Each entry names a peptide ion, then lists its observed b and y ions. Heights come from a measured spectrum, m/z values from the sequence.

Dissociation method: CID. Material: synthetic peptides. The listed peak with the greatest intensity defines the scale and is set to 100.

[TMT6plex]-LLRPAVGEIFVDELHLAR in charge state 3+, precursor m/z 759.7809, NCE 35
246.156 3 y2
305.195 2 y5^2
306.723 4 b3^2
343.254 8 b1
355.250 1 b4^2
359.240 7 y3
369.716 3 y6^2
390.768 5 b5^2
427.230 6 y7^2
440.303 1 b6^2
456.338 6 b2
468.813 4 b7^2
476.764 7 y8^2
496.299 17 y4
533.335 64 b8^2
550.298 7 y9^2
589.877 45 b9^2
606.840 3 y10^2
609.383 33 y5
612.439 9 b3
663.411 72 b10^2
671.362 4 y11^2
699.872 6 y12^2
709.492 4 b4
712.945 31 b11^2
738.426 81 y6
749.407 4 y13^2
770.458 100 b12^2
780.529 2 b5
833.452 4 y15^2
834.980 21 b13^2
853.453 35 y7
879.598 5 b6
891.522 37 b14^2
911.502 6 y16^2
936.619 2 b7
952.521 24 y8
960.051 18 b15^2
968.044 10 y17^2
1016.593 15 b16^2
1052.112 24 b17^2
1065.662 9 b8
1099.589 21 y9
1178.746 9 b9
1212.674 11 y10
1325.814 2 b10
1398.738 3 y12
1539.910 1 b12
1665.896 1 y15
1782.036 2 b14

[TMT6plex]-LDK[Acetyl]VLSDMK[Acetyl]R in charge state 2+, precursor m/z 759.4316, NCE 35
343.254 20 b1
345.224 4 y2
420.773 2 b5^2
458.281 85 b2
476.265 100 y3
521.803 1 b7^2
587.323 3 b8^2
588.308 1 y9^2
591.292 9 y4
628.387 29 b3
672.376 1 b9^2
678.324 17 y5
727.455 58 b4
791.408 20 y6
840.539 27 b5
890.476 13 y7
927.571 7 b6
1042.598 70 b7
1060.582 34 y8
1173.639 7 b8
1175.609 16 y9
1343.744 5 b9

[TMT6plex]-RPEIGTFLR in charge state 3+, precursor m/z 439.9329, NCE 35
175.119 29 y1
193.639 8 b1^2
242.166 2 b2^2
288.203 9 y2
306.687 52 b3^2
363.229 3 b4^2
386.271 6 b1
391.740 6 b5^2
418.237 2 y7^2
435.271 10 y3
466.764 6 y8^2
515.798 82 b7^2
536.319 13 y4
572.340 100 b8^2
593.341 51 y5
612.367 2 b3
706.425 20 y6
835.467 1 y7
883.520 2 b6
932.520 6 y8
1030.588 7 b7

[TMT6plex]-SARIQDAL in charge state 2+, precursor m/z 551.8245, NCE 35
388.239 1 b2
393.727 5 y7^2
450.759 100 b6^2
486.277 12 b7^2
544.340 2 b3
786.447 2 y7

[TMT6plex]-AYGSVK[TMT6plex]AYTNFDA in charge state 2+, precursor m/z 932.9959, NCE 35
301.207 2 b1
464.271 2 b2
521.292 1 b3
532.829 6 b6^2
568.347 6 b7^2
608.324 3 b4
649.879 11 b8^2
700.403 6 b9^2
701.364 2 y11^2
707.393 3 b5
757.424 25 b10^2
830.959 16 b11^2
888.472 100 b12^2
1064.651 4 b6
1135.688 3 b7
1158.599 4 y8
1257.668 1 y9
1298.751 2 b8
1344.700 1 y10
1401.721 3 y11
1564.785 3 y12